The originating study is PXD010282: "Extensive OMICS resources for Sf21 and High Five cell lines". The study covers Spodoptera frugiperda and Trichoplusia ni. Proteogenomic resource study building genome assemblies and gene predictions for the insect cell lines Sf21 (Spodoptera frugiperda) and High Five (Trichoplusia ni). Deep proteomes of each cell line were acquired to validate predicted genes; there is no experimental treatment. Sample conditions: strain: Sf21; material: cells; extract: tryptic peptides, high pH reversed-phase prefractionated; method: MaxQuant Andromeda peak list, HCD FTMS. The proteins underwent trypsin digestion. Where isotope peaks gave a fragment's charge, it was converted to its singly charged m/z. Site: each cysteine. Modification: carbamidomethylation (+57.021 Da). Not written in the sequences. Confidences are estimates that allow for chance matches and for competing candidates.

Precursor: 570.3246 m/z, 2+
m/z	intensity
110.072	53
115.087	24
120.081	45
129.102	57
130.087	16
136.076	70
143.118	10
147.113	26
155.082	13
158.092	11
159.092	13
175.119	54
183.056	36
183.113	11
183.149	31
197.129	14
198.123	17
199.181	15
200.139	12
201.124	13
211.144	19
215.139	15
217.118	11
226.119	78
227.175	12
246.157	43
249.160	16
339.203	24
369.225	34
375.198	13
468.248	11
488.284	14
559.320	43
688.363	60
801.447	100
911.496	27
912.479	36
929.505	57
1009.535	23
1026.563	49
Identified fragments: 158.092 [y1-NH3+] | 175.119 [y1+] | 183.149 [a2+] | 198.123 [PQ-CO internal] | 211.144 [b2+] | 226.119 [PQ internal] | 246.157 [y2+] | 339.203 [b3+] | 375.198 [y3+] | 468.248 [PQLE internal] | 488.284 [y4+] | 559.320 [y5+] | 688.363 [y6+] | 801.447 [y7+] | 911.496 [y8-H2O+] | 912.479 [y8-NH3+] | 929.505 [y8+] | 1009.535 [y9-NH3+] | 1026.563 [y9+]
Hits:
1. LPQLEALEAR, probability 99%
PTMs: none
Bond coverage: 9 of 9
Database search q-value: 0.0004
Observed mass: 1138.635 Da
Stretches of unproven order: none